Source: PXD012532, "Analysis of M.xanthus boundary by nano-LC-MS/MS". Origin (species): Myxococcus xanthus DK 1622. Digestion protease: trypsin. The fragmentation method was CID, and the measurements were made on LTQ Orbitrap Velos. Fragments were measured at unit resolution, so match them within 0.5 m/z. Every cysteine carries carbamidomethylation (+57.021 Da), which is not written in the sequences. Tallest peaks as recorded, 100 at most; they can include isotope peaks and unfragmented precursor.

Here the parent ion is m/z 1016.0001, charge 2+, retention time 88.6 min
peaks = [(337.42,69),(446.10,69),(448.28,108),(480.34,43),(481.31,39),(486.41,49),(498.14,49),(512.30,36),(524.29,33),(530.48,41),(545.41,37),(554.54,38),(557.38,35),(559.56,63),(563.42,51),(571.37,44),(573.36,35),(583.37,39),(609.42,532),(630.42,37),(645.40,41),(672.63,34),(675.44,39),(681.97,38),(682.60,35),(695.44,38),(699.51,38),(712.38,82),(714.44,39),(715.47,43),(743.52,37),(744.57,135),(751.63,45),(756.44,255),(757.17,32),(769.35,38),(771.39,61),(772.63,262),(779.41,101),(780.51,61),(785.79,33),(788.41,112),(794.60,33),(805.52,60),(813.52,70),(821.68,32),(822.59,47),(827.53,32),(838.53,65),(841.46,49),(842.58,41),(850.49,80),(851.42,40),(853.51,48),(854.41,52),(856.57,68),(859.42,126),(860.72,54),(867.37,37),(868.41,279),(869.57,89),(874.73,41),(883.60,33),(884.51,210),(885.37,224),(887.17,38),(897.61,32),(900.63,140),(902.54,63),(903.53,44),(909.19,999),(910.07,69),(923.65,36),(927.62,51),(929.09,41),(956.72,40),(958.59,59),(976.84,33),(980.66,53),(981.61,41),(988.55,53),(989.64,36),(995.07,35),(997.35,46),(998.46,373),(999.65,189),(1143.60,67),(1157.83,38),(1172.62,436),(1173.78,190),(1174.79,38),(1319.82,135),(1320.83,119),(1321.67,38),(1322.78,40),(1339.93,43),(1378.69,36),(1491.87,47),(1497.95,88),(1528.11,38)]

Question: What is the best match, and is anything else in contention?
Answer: DVPTGGGQFPSNWELSLAR
Estimated probability: 0.99

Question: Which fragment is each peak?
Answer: y17 2+ (909.19) | y10 (1172.62) | y14-H2O 2+ (772.63) | y10 iso1 (1173.78) | y11 (1319.82) | b9 (859.42) | y11 iso1 (1320.83) | b8 (712.38) | y7-H2O (856.57) | y5 (559.56) | y8 (988.55) | b9-H2O (841.46) | b8-NH3 (695.44) | y8 iso1 (989.64)

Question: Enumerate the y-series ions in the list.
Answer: y5, y8, y10, y11 and y17.

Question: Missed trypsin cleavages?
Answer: It has none.